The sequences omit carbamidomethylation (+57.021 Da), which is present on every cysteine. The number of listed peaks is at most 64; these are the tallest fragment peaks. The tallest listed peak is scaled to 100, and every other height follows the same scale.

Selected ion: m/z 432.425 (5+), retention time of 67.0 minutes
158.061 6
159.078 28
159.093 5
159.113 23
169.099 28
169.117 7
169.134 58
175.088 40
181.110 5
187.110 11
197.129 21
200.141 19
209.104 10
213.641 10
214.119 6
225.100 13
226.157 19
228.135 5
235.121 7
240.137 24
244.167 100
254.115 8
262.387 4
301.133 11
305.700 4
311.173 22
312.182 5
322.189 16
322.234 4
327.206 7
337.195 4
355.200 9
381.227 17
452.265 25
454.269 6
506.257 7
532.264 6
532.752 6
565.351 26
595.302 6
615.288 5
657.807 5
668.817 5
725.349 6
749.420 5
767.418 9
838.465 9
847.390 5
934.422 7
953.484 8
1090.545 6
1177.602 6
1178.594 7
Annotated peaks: 244.167 y2+ | 381.227 y3+ | 452.265 y4+ | 565.351 y5+ | 767.418 y6+ | 838.465 y7+ | 953.484 y8+ | 1090.545 y9+ | 1177.602 y10+ | 187.110 b2+ | 355.200 b4+ | 454.269 b5+ | 226.157 y2-H2O+ | 169.099 b2-H2O+ | 240.137 b3-H2O+ | 337.195 b4-H2O+ | 159.113 a2+ | 327.206 a4+ | 159.078 int. SA | 169.134 int. PV-CO | 181.110 int. AH-CO | 197.129 int. PV | 200.141 int. NL-CO | 209.104 int. AH | 214.119 int. VN | 225.100 int. HS | 228.135 int. NL | 235.121 int. HP | 301.133 int. YH | 311.173 int. PVN | 322.189 int. LAH | 159.093 imm. W
Shortlist: {"VSAPVNLYHSHDAW[Oxidation]LAHPK": "90%"}
PTMs: oxidation on W14
Molecular formula: C99H144N28O27
Monoisotopic mass: 2157.0756 Da
Share of listed intensity explained: 78%
Bond coverage: 12 of 18
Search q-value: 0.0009
Protein match: Egg-specific protein (693022, Q17219)
Organism: Bombyx mori
Observed mass: 2157.089 Da

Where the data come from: Taxon: Bombyx mori. Sample conditions: material: whole animal; time: egg, freshly laid (white); stage: egg. The peptides come from proteins digested with trypsin. Instrument: Orbitrap Exploris 480, HCD.